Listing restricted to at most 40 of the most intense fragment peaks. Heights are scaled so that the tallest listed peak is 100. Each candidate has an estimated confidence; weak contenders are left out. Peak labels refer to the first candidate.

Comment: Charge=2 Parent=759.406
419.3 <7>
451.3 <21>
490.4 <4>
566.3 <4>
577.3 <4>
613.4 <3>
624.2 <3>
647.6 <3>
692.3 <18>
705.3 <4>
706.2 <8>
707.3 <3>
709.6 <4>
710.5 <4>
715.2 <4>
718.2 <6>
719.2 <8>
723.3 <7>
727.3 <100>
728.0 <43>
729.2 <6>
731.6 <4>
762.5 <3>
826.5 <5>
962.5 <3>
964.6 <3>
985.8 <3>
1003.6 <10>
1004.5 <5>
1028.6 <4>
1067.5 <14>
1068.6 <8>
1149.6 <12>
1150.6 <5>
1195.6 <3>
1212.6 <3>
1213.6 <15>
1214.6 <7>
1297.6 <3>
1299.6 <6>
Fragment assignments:
- b1, 419.3
- y1, 451.3
- b2, 490.4
- y2, 566.3
- b3, 577.3
- b4, 692.3
- y4, 826.5
- y6, 1028.6
- b7, 1067.5
- b7 isotope, 1068.6
Likeliest peptide: (itraq8)-NASDM(ox)IDK(itraq8) (confidence 99%)
Modified residues: an iTRAQ 8-plex tag on the N-terminus, oxidation on M5 and an iTRAQ 8-plex tag on K8; Formula: C49[13C]14H108N16[15N]2O22S; Monoisotopic mass: 1516.8017 Da; Explained intensity: 24%; Bond coverage: 6 of 7; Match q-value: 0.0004; Observed mass: 1516.797 Da; Order taken from the database: M5-I6

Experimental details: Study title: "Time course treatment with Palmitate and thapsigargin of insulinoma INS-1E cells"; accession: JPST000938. Species sampled: Rattus rattus. Recorded for this sample: material: INS-1E insulinoma cells; strain: INS-1E. The protease used was trypsin. The mass spectrometer used was LTQ Orbitrap Velos, with CID as the fragmentation method. The fragment scans are low resolution (about ±0.5 m/z).